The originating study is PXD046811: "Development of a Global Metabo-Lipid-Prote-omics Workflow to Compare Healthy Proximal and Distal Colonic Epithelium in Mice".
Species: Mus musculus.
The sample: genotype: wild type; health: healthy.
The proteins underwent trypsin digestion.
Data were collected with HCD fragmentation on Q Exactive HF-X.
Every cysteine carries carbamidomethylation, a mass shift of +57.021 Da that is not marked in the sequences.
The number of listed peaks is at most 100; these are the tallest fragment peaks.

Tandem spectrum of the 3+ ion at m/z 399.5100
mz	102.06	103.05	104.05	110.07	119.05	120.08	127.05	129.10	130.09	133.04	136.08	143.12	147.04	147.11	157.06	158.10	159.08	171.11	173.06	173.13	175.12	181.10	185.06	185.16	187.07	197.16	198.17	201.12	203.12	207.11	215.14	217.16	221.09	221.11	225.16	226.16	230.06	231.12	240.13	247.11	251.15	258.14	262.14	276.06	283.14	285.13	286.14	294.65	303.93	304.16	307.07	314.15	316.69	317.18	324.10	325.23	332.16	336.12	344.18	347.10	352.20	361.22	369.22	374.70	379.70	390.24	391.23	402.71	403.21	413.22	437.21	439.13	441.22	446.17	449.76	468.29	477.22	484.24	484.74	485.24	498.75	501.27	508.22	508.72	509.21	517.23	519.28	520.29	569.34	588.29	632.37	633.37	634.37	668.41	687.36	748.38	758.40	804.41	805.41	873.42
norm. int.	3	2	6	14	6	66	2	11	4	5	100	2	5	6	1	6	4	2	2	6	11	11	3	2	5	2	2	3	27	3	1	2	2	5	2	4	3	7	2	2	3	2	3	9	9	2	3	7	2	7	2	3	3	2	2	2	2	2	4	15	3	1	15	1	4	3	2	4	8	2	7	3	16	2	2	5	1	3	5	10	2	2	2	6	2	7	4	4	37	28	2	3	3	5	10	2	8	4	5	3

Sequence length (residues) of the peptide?
9 residues.

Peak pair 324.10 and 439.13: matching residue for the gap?
gap=115.03; residue=aspartate (D); residue mass=115.03

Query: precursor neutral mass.
The value is 1195.508 Da, the product of (m/z − 1.00728) and 3.

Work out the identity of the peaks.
[(175.12, "y1"), (304.16, "y2"), (441.22, "y3"), (221.11, "y3^2"), (588.29, "y4"), (294.65, "y4^2"), (687.36, "y5"), (344.18, "y5^2"), (758.40, "y6"), (379.70, "y6^2"), (873.42, "y7"), (437.21, "y7^2"), (517.23, "y8^2"), (324.10, "b2"), (439.13, "b3"), (508.22, "y8-18^2"), (508.72, "y8-17^2"), (143.12, "internal AV-28"), (159.08, "internal DA-28"), (171.11, "internal AV"), (187.07, "internal DA"), (276.06, "internal CD"), (285.13, "internal FH"), (286.14, "internal DAV"), (347.10, "internal CDA"), (446.17, "internal CDAV"), (102.06, "Imm-E"), (110.07, "Imm-H"), (120.08, "Imm-F"), (133.04, "Imm-C(cam)"), (136.08, "Imm-Y")]

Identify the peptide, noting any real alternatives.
{"YCDAVFHER": 0.99}
Looks chimeric with: MVTVPPR (2+, m/z 400.23): b2 231.12, b3 332.16, y3 369.22, y4 468.29, y5 569.34, y6 668.41